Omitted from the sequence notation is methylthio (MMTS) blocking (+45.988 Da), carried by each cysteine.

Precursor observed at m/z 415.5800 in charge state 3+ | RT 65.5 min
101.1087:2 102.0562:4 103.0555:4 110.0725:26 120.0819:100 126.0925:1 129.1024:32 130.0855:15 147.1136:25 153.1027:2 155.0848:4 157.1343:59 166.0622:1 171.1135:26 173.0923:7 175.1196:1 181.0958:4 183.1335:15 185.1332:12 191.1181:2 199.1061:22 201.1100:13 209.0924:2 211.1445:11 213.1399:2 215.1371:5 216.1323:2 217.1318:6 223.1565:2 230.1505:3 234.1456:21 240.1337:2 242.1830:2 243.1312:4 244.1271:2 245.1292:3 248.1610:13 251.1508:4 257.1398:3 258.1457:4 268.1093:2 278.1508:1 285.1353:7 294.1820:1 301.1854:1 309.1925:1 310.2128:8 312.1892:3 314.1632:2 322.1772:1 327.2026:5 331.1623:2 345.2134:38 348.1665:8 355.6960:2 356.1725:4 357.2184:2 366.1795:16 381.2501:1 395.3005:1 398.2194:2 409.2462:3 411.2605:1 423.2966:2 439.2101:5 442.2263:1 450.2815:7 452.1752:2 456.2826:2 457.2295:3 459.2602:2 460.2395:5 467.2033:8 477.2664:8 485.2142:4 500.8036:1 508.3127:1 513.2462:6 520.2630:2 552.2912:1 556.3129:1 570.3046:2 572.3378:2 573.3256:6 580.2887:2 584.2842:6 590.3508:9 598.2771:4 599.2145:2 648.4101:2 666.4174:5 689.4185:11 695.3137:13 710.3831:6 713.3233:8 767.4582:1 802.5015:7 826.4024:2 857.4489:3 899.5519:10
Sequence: FPTPLVIKDSK (99%)
PTMs: none
Calculated mass: 1243.7176 Da
Precursor error: +0.4 ppm
Measured neutral mass: 1243.718 Da
Order not fixed by the main ion series: F1-P2, K8-D9
Fragment annotation: y1 +K (147.1136), y2 +S (234.1456), y4 +KD (477.2664), y5 +I (590.3508), y6 +V (689.4185), y6²⁺ (345.2134), y7 +L (802.5015), y8 +P (899.5519), y8²⁺ (450.2815), y9²⁺ +T (500.8036), b2 +FP (245.1292), b5 +TPL (556.3129), y1-H2O (129.1024), y1-NH3 (130.0855), y2-H2O (216.1323), y3-H2O (331.1623), y4-H2O (459.2602), y4-NH3 (460.2395), y5-H2O (572.3378), y5-NH3 (573.3256), a2 (217.1318), int TPL-H2O (294.1820), int PLV (310.2128), int TPL (312.1892), int PTPL (409.2462), int TPLV (411.2605), int PLVI (423.2966), int VIKD (456.2826), int PTPLV (508.3127), int PLVIKD (666.4174), Imm-K (101.1087), Imm-F (120.0819)

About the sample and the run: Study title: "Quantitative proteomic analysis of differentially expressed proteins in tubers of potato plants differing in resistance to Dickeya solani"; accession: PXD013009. Derived from Solanum tuberosum. The study compares tuber proteomes of potato cultivars and diploid Solanum hybrid clones that are highly resistant or susceptible to the soft-rot bacterium Dickeya solani. Tubers were wounded and inoculated with bacteria, mock-inoculated with water, or left intact, and sampled 8 hours later for label-free proteomics. The sample: material: tuber tissue. Proteolysis was carried out with trypsin. Run on Q Exactive.